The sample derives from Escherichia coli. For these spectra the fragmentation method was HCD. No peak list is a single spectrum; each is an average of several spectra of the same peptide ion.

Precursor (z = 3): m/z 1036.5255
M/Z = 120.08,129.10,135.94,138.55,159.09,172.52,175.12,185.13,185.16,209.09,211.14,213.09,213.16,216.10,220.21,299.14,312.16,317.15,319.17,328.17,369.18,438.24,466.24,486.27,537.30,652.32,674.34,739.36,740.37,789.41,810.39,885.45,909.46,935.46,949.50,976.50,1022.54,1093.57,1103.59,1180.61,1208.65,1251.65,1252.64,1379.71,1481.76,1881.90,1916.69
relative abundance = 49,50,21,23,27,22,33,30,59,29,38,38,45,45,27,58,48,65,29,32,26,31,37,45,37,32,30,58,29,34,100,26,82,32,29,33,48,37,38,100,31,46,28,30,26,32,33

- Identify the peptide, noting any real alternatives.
  TNTLPM[+15.9949]VFAGAPDVGLQQASAIVASWFGSR
P(correct): 99%

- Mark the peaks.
  F immonium 120.08
W immonium 159.09
y(1) 175.12
internal AI 185.13
internal IV-CO 185.16
internal LP 211.14
internal PD 213.09
internal IV 213.16
b(2) 216.10
b(3)-H2O 299.14
internal PDV 312.16
b(3) 317.15
y(3) 319.17
internal QQA 328.17
internal PDVG 369.18
y(4) 466.24
y(5) 652.32
y(6) 739.36
y(7) 810.39
y(8) 909.46
y(9) 1022.54
y(10) 1093.57
y(11) 1180.61
y(24)-H2O 2+ 1208.65
y(12) 1251.65
y(12) iso1 1252.64
y(13) 1379.71

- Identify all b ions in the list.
  b2 and b3.

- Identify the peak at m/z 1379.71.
  The ion y(13) gives the peak at m/z 1379.71; it corresponds to the last 13 residues (QASAIVASWFGSR), charge 1+.